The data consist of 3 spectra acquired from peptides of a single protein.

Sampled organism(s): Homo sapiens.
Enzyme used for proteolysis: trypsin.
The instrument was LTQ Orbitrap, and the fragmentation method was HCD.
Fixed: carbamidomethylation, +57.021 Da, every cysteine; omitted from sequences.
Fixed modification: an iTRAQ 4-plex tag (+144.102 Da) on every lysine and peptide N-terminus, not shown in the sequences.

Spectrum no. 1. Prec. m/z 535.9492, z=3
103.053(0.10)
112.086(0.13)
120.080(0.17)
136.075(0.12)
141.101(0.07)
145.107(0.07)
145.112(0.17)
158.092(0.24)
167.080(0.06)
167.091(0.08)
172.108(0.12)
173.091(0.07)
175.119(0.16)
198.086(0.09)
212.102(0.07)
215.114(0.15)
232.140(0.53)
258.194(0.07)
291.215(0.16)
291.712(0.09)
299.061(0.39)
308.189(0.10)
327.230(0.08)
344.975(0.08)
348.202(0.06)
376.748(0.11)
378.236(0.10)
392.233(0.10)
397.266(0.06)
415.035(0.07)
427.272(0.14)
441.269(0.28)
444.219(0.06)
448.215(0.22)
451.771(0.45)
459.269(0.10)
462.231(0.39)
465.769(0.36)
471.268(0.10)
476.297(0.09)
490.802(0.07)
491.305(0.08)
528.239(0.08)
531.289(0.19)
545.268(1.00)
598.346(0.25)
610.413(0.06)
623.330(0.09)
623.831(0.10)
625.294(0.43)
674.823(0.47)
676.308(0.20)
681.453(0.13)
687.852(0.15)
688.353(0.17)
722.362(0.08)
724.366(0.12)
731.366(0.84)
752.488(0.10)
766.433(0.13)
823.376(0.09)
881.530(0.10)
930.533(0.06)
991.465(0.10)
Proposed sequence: LSNRPAFMPSEGR (almost certain)
Ions assigned:
112.086	immonium R-NH3
120.080	immonium F
158.092	y1-NH3
175.119	y1
215.114	y2-NH3
232.140	y2
258.194	b1
308.189	b4++
348.202	b5-NH3++
392.233	b6++
448.215	y4
459.269	b3
465.769	b7++
528.239	y5-NH3
531.289	b8++
545.268	y5
598.346	b4-NH3
623.330	b10++
623.831	b10++ iso1
674.823	y12++
676.308	y6
687.852	b11++
688.353	b11++ iso1
766.433	b6-NH3
823.376	y7
930.533	b7
991.465	y9

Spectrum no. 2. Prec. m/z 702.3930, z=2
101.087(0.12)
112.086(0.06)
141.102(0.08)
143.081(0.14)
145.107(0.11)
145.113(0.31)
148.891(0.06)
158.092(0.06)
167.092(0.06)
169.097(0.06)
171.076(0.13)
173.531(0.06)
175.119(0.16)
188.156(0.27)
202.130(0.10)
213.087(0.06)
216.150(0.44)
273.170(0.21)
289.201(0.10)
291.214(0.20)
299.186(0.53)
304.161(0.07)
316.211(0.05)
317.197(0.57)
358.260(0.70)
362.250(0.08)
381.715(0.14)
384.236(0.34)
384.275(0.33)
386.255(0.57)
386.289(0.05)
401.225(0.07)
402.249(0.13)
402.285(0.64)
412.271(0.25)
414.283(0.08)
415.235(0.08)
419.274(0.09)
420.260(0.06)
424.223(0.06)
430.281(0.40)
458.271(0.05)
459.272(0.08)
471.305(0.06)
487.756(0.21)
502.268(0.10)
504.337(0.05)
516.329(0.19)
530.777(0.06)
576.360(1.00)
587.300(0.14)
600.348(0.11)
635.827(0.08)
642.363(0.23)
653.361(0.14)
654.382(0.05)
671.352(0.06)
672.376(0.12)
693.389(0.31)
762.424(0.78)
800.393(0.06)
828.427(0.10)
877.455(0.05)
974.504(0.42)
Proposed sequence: ATLPDADKER (almost certain)
Ions assigned:
112.086	immonium R-NH3
158.092	y1-NH3
175.119	y1
213.087	internal PD
216.150	b1
289.201	a2
299.186	b2-H2O
304.161	y2
317.197	b2
381.715	y5++
384.236	internal KE-H2O
402.249	internal KE
402.285	a3
412.271	b3-H2O
430.281	b3
459.272	internal ADK
487.756	y7++
576.360	y3
642.363	b5
671.352	internal PDADK
693.389	precursor-H2O++
762.424	y5
800.393	internal PDADKE
828.427	b7
877.455	y6
974.504	y7

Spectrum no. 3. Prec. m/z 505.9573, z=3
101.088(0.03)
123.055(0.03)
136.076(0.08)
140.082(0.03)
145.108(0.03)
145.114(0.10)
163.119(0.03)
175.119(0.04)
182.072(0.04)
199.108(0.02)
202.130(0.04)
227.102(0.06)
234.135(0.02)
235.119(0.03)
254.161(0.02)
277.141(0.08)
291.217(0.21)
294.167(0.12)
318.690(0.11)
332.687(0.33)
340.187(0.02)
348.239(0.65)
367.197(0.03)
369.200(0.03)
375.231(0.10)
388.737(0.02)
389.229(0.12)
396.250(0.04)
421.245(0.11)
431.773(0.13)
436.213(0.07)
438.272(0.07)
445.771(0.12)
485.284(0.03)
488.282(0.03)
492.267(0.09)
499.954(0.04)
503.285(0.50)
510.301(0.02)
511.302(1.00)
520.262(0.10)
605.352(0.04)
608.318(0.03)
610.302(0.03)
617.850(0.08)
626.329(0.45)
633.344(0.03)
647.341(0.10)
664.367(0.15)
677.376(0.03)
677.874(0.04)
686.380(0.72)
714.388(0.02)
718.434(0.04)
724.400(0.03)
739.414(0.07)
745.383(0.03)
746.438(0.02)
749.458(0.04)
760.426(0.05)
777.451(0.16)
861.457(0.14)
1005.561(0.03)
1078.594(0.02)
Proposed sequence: HRPELIDYGK (almost certain)
Ions assigned:
136.076	immonium Y
199.108	internal PE-CO
227.102	internal PE
254.161	internal RP
291.217	y1
332.687	b4++
340.187	internal PEL
348.239	y2
389.229	b5++
421.245	b2-NH3
438.272	b2
445.771	b6++
499.954	precursor-H2O+++
503.285	b7++
511.302	y3
608.318	y4-H2O
617.850	y9++
626.329	y4
647.341	b4-NH3
664.367	b4
739.414	y5
749.458	a5
760.426	b5-NH3
777.451	b5
1005.561	b7
1078.594	y8

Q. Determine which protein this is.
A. Alpha-actinin-1 (ACTN1, P12814).

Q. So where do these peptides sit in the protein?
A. HRPELIDYGK (186-195), LSNRPAFMPSEGR (347-359), ATLPDADKER (556-565).

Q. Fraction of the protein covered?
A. Coverage 4% (33/892 residues).